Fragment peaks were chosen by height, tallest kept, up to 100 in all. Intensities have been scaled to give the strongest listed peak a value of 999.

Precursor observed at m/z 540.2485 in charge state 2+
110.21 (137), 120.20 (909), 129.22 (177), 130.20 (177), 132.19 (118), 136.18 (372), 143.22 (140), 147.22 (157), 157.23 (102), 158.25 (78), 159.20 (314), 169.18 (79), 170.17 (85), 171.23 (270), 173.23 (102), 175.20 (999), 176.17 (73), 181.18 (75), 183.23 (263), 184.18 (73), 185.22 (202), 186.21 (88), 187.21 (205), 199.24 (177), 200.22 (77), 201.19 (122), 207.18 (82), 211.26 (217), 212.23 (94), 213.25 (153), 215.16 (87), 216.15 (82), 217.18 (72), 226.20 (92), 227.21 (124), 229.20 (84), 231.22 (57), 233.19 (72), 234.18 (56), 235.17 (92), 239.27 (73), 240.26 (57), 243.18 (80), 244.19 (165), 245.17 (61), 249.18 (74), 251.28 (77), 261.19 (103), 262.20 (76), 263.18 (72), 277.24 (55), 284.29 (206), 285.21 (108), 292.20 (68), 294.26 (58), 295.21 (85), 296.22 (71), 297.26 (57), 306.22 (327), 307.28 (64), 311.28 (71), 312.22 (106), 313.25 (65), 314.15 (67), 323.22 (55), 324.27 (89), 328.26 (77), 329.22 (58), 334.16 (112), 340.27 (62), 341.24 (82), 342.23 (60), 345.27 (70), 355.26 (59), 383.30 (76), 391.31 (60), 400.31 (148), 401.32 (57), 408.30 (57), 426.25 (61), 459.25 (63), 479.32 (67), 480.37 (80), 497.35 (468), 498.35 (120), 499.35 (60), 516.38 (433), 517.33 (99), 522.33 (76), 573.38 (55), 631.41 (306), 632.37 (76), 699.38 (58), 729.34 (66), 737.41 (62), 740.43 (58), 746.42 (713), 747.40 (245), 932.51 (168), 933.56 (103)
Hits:
* FWDDGNGLR [0.99]
Chemical formula: C48H66N14O15
Precursor mass error: -0.7 ppm
Matched intensity: 31%
Cleavages seen: 7 of 8
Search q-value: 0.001
Protein match: Signal peptidase complex subunit 3 (LOC727074, A0A7M7G8Y9)
Location: 129-137
Measured neutral mass: 1078.482 Da
Identified fragments:
y1-H2O+: 157.23
imm. W: 159.20
y1+: 175.20
a2+: 306.22
y3-NH3+: 328.26
b2+: 334.16
y3+: 345.27
y4+: 459.25
y5+: 516.38
y5+ M+1: 517.33
y6+: 631.41
y6+ M+1: 632.37
y7-NH3+: 729.34
y7+: 746.42
y7+ M+1: 747.40
y8+: 932.51
y8+ M+1: 933.56

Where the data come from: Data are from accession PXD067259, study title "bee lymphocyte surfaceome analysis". Species sampled: Apis mellifera. Sample conditions: material: hemocytes; extract: cell-surface tryptic shaving peptides. Enzymatic digestion was performed using trypsin. MS2 spectra: HCD, acquired on Orbitrap Exploris 240. Fragment tolerance: 0.5 m/z.